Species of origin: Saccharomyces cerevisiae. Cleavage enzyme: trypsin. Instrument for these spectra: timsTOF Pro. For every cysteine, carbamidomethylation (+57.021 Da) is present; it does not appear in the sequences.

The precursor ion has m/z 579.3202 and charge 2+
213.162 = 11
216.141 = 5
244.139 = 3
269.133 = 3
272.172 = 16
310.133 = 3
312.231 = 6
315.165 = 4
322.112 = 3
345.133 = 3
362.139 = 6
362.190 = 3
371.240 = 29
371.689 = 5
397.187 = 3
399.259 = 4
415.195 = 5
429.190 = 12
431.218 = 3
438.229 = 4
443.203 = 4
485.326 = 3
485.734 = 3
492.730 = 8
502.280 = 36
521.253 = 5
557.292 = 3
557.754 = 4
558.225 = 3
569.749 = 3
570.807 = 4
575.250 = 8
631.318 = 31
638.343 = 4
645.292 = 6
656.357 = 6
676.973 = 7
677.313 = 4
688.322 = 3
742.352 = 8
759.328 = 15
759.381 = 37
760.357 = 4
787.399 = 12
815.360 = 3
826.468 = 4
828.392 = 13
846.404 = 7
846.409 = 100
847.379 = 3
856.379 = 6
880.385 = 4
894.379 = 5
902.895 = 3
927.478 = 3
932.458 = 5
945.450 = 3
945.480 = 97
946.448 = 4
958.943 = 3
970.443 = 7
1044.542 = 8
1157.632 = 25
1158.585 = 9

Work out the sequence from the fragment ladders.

Given a precursor m/z of 579.3202 and a charge of 2+, the neutral mass equals 1156.626 Da.

Start at 19.018 (water plus a proton) and follow the y series from the C-terminus:
y2 272.172: +253.154 = a gap that may be P + R (this step gives no order)
y3 371.240: +99.068 = V
y4 502.280: +131.040 = M
y5 631.318: +129.038 = E
y6 759.381: +128.063 = Q
y7 846.409: +87.028 = S
y8 945.480: +99.071 = V
y9 1044.542: +99.062 = V
Final y -> MH+: 113.09 = L/I

b ladder, read from the N-terminal end, beginning with a proton (1.007):
b2 213.162: +212.155 = a gap that may be L/I + V (this step gives no order)
b3 312.231: +99.069 = V
b4 399.259: +87.028 = S
b6 656.357: +257.098 = a gap that may be A + W, or C(+57.02) + P, or E + Q (this step gives no order)
b7 787.399: +131.042 = M
Mass difference, last b ion to MH+ minus H2O: 352.22 = an open gap

Reading, N- to C-terminus: LVVSQEMV{253.154} (unresolved stretches are given as masses). L stands for leucine or isoleucine, which have the same mass.

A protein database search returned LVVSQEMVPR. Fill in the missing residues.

Gap 253.154 -> PR (253.154)
The peptide's calculated mass is 1156.627 Da.

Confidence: almost certain
Ion assignments:
272.172	y2
371.240	y3
502.280	y4
631.318	y5
759.381	y6
846.409	y7
945.480	y8
1044.542	y9
213.162	b2
312.231	b3
399.259	b4
656.357	b6
787.399	b7
742.352	y6-NH3
828.392	y7-H2O
415.195	y7-NH3++
927.478	y8-H2O
638.343	b6-H2O
570.807	p-NH3++
1157.632	p
315.165	internal-VSQ